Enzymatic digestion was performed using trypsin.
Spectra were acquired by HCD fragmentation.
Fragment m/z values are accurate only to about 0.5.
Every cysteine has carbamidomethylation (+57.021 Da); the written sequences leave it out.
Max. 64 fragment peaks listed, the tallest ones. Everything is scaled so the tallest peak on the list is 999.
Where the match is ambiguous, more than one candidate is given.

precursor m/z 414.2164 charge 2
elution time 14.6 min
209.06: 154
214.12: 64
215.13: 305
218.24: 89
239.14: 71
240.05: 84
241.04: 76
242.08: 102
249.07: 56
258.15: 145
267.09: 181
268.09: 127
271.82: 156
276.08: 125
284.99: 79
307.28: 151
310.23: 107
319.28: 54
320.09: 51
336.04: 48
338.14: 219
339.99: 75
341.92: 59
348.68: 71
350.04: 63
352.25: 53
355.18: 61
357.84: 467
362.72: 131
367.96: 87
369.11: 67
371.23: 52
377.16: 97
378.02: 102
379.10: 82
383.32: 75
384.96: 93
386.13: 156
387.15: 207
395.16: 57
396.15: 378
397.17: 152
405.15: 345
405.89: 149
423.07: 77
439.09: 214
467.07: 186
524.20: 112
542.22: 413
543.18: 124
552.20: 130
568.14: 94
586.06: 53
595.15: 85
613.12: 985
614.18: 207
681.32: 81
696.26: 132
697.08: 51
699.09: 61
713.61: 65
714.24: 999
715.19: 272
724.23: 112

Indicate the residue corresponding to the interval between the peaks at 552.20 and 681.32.
Gap: 129.12 | Match: glutamate (E) | Residue mass: 129.04

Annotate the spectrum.
m/z 215.13: b2+
m/z 258.15: a3+
m/z 271.82: y4++
m/z 276.08: y2+
m/z 307.28: y5++
m/z 357.84: y6++
m/z 387.15: y3-H2O+
m/z 395.16: a4+
m/z 423.07: b4+
m/z 524.20: y4-H2O+ or a5+
m/z 542.22: y4+
m/z 543.18: y4+ M+1
m/z 552.20: b5+
m/z 613.12: y5+
m/z 614.18: y5+ M+1
m/z 681.32: b6+
m/z 696.26: y6-H2O+
m/z 697.08: y6-H2O+ M+1
m/z 714.24: y6+
m/z 715.19: y6+ M+1

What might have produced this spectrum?
LTAHEEK (secure)

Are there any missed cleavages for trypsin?
Zero missed sites.

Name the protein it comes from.
Putative ABC transporter substrate-binding lipoprotein YhfQ (yhfQ, C0SP94), residues 170 to 176.